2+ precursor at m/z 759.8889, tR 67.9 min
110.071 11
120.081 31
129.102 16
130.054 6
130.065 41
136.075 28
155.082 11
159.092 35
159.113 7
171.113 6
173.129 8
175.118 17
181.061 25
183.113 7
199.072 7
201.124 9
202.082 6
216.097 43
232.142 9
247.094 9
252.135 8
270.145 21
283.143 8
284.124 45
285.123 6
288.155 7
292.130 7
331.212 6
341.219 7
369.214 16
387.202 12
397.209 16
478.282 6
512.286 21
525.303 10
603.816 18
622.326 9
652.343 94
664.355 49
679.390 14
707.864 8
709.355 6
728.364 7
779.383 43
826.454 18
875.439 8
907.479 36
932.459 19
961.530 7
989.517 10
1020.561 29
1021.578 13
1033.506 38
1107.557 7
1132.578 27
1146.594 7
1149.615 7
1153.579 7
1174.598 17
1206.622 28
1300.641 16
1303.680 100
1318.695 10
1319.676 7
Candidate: SQPGELKDWFVGR (99%)
PTMs: none
Chemical formula: C69H103N19O20
Monoisotopic mass: 1517.7627 Da
Intensity explained: 57%
Cleavages seen: 11 of 12
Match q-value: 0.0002
Organism: Homo sapiens
Peptide ends: one end was not made by the enzyme
Annotation: 175.118 (y1) | 232.142 (y2) | 331.212 (y3) | 478.282 (y4) | 664.355 (y5) | 779.383 (y6) | 907.479 (y7) | 1020.561 (y8) | 1149.615 (y9) | 1206.622 (y10) | 603.816 (y10++) | 1303.680 (y11) | 652.343 (y11++) | 216.097 (b2) | 1132.578 (y9-NH3) | 707.864 (y12-NH3++) | 199.072 (b2-NH3) | 155.082 (internal PG) | 284.124 (internal PGE) | 397.209 (internal PGEL) | 525.303 (internal PGELK) | 120.081 (imm. F) | 159.092 (imm. W)

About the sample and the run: Sampled organism(s): Homo sapiens. The enzyme used for digestion was trypsin. The method of fragmentation was HCD.